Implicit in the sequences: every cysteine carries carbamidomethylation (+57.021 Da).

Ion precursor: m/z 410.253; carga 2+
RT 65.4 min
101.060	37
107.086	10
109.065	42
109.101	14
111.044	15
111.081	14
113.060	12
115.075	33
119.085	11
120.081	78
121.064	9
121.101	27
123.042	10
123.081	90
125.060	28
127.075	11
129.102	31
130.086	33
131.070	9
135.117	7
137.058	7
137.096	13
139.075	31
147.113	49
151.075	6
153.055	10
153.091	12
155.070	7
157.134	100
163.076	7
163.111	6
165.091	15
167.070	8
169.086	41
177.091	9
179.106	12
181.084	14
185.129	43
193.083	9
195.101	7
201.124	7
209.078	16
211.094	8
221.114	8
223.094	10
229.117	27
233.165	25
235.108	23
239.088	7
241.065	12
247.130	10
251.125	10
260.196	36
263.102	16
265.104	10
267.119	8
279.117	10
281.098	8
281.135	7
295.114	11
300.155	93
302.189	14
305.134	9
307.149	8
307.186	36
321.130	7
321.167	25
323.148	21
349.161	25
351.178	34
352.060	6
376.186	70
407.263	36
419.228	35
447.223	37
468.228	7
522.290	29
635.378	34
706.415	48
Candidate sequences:
#1 IAIDFIK, strong
PTMs: none
Molecular formula: C40H66N8O10
Bond coverage: 6 of 6
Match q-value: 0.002
Order taken from the database: none
Peaks accounted for: 147.11 -> y1 | 260.20 -> y2 | 407.26 -> y3 | 522.29 -> y4 | 635.38 -> y5 | 706.42 -> y6 | 185.13 -> b2 | 129.10 -> y1-H2O | 130.09 -> y1-NH3 | 157.13 -> a2 | 300.16 -> int AID | 376.19 -> int IDF | 447.22 -> int AIDF | 120.08 -> immonium F

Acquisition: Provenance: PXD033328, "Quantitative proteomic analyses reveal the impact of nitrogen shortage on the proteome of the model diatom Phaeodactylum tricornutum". Sample origin: Phaeodactylum tricornutum. Experimental condition: strain: Pt1 CCMP2561; material: cells; time: 7 days. Cleavage enzyme: trypsin. MS2 spectra: HCD, acquired on Q Exactive HF.